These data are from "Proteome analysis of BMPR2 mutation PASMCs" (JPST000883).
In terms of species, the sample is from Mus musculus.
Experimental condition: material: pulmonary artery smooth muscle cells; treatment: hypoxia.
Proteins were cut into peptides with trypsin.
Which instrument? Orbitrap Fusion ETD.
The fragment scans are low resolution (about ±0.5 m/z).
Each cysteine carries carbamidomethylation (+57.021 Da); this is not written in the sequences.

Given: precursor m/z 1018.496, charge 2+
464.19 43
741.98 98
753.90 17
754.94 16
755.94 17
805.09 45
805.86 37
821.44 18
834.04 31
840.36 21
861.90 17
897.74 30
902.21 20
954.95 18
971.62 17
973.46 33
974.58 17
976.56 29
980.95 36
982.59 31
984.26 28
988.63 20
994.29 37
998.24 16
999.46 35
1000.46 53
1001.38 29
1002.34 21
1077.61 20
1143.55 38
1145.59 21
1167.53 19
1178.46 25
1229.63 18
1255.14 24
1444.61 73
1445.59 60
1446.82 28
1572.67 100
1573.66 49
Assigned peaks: 464.19 y4+ | 741.98 y15++ | 976.56 y9+ | 1229.63 y12+ | 1572.67 b17+ | 1573.66 b17+ 13C
Peptide call: [Gln->pyro-Glu]-QGAAQDPGVPGVRPSGDPGYK - low
Observed mass: 2034.977 Da